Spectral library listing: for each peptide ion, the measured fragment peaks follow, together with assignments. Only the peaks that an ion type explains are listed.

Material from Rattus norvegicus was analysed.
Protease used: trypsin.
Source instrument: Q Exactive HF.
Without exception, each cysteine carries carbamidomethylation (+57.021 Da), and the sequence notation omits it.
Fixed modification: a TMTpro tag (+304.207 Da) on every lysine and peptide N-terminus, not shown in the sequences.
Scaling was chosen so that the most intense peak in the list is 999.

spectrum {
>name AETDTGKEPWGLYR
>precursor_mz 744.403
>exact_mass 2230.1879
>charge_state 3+
136.076(28) "imm(Y)",
175.119(94) "y1",
305.215(44) "intact tag",
321.156(27) "y2-NH3",
338.182(15) "y2",
341.161(15) "int(PWG)",
348.257(19) "a1",
376.252(49) "b1",
505.294(36) "b2",
508.287(28) "y4",
694.369(15) "y5",
720.895(85) "b8^2",
721.370(108) "b4",
774.394(26) "y6-NH3",
791.420(342) "y6",
879.438(15) "b6",
920.463(54) "y7",
1311.741(33) "b7",
1409.787(37) "y9",
1510.835(228) "y10",
1625.858(31) "y11",
1695.918(19) "a10",
1723.915(16) "b10",
1726.907(62) "y12",
1780.937(49) "b11",
1855.950(46) "y13",
1894.022(34) "b12",
2231.198(999) "p"
}
P(correct): 0.99

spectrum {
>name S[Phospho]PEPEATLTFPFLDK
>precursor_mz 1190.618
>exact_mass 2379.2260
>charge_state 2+
120.081(26) "imm(F)",
227.102(32) "int(PE)",
245.128(19) "int(FP)",
298.139(48) "int(PEA)",
305.214(121) "intact tag",
399.187(31) "int(PEAT)",
451.319(414) "y1",
471.288(21) "b2-H3PO4",
472.212(37) "b1",
473.238(27) "int(PFLD)",
512.270(22) "int(PEATL)",
566.346(189) "y2",
600.330(334) "b3-H3PO4",
613.318(26) "int(PEATLT)",
670.312(37) "a3",
679.430(139) "y3",
698.307(162) "b3",
826.425(116) "b5-H3PO4",
826.497(46) "y4",
897.462(103) "b6-H3PO4",
905.542(29) "y5-H2O",
923.550(999) "y5",
924.398(23) "b5",
995.438(19) "b6",
998.510(97) "b7-H3PO4",
1070.619(287) "y6",
1111.594(100) "b8-H3PO4",
1153.656(24) "y7-H2O",
1171.666(211) "y7",
1212.641(126) "b9-H3PO4",
1284.751(92) "y8",
1292.606(25) "b9-H2O",
1359.710(138) "b10-H3PO4",
1385.798(93) "y9",
1439.679(25) "b10-H2O",
1456.838(66) "y10",
1603.828(23) "b12-H3PO4",
1664.921(31) "y12-H2O",
1682.929(157) "y12",
1831.945(28) "b14-H3PO4",
1909.024(35) "y14",
2380.229(34) "p"
}
P(correct): 0.99

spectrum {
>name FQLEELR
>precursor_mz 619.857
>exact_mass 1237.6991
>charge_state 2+
112.087(23) "imm(R-NH3)",
120.081(268) "imm(F)",
158.092(71) "y1-NH3",
175.119(281) "y1",
271.177(52) "y2-NH3",
288.203(304) "y2",
305.215(98) "intact tag",
354.164(17) "int(LEE-H2O)",
371.192(16) "int(QLE)",
372.177(16) "int(LEE)",
417.246(99) "y3",
424.288(24) "a1",
452.283(81) "b1",
546.288(19) "y4",
552.347(13) "a2",
580.342(144) "b2",
659.370(31) "y5",
665.433(19) "a3",
693.426(96) "b3",
770.405(20) "y6-NH3",
787.432(57) "y6",
794.474(21) "a4",
822.469(153) "b4",
923.517(36) "a5",
951.511(191) "b5",
1238.707(999) "p"
}
P(correct): 0.99